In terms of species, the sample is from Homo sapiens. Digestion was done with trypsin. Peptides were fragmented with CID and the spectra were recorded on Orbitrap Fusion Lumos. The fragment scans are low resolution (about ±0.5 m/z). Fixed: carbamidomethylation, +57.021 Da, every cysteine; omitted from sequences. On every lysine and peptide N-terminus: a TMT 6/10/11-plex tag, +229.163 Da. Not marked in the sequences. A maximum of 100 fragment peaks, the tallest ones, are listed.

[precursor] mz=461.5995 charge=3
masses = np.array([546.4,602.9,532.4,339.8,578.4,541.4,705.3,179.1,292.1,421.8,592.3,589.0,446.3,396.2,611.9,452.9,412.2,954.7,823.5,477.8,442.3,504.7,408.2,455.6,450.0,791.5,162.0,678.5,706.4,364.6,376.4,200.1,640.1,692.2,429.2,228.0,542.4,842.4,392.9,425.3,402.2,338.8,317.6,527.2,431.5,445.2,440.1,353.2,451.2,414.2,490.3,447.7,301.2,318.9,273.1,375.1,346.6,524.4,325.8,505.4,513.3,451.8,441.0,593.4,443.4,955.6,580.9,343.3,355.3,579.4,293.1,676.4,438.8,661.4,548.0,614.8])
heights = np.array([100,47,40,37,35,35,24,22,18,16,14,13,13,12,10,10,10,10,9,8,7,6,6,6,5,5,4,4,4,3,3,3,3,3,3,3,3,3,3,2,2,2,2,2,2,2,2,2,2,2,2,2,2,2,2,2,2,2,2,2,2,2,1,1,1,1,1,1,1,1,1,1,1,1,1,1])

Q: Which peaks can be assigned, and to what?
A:
179.1	y(1) +C
292.1	y(2) +L
429.2	y(3) +H
592.3	y(4) +Y
705.3	y(5) +L
842.4	y(6) +H
421.8	y(6)++
442.3	b(2) +LV
541.4	b(3) +V
678.5	b(4) +H
339.8	b(4)++
791.5	b(5) +L
396.2	b(5)++
954.7	b(6) +Y
477.8	b(6)++
546.4	b(7)++ +H
602.9	b(8)++ +L
412.2	y(3)-NH3
443.4	b(2) 13C
542.4	b(3) 13C
593.4	y(4) 13C
706.4	y(5) 13C
955.6	b(6) 13C

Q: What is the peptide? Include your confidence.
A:
- LVVHLYHLC (0.99)

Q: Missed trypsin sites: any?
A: None.

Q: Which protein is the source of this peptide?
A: Nucleolar protein 14 (NOP14, P78316), residues 498 to 506.

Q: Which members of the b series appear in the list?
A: b2, b3, b4, b5, b6, b7 and b8.